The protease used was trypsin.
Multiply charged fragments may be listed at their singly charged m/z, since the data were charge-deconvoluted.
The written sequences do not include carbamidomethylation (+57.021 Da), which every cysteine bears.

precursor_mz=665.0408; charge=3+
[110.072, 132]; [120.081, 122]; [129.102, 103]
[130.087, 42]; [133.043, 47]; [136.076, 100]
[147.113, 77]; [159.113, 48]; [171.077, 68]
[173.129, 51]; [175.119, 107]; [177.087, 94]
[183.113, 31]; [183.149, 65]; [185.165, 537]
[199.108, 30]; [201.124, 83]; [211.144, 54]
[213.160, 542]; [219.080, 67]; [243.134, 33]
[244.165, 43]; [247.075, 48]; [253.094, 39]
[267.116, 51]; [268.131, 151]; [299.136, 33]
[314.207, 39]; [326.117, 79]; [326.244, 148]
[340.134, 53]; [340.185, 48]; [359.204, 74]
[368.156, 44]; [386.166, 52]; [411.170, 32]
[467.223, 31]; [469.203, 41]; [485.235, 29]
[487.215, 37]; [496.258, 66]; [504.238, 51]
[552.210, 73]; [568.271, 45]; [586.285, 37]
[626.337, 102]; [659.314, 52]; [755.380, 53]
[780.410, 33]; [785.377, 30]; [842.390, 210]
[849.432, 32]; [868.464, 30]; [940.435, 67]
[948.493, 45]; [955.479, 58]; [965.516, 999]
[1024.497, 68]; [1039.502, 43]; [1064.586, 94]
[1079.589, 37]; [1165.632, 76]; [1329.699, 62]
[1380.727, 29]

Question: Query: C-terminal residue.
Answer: That is arginine (R).

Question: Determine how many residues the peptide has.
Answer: The peptide has 19 residues.

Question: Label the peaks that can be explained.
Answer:
| m/z | ion |
|---|---|
| 175.119 | y(1) |
| 626.337 | y(5) |
| 755.380 | y(6) |
| 868.464 | y(7) |
| 965.516 | y(8) |
| 1064.586 | y(9) |
| 1165.632 | y(10) |
| 1380.727 | y(13) |
| 213.160 | b(2) |
| 326.244 | b(3) |
| 948.493 | y(8)-NH3 |
| 185.165 | a(2) |
| 173.129 | internal VT-CO |
| 183.113 | internal VT-H2O |
| 183.149 | internal PL-CO |
| 201.124 | internal VT |
| 211.144 | internal PL |
| 243.134 | internal LE |
| 314.207 | internal LVT |
| 340.185 | internal PLE |
| 110.072 | imm H |

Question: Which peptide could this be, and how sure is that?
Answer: IVLVTSGGTTVPLEHNTVR, 99%

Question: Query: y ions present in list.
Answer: y1, y5, y6, y7, y8, y9, y10 and y13.

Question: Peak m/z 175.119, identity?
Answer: That peak, m/z 175.119, is y(1): the last residue (R), charge 1+.

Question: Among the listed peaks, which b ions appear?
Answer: b2 and b3.

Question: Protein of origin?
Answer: Phosphopantothenate--cysteine ligase (LOC118269761, A0A2H1WU78, Spodoptera frugiperda), residues 40 to 58; number of other genes with the same peptide: 1.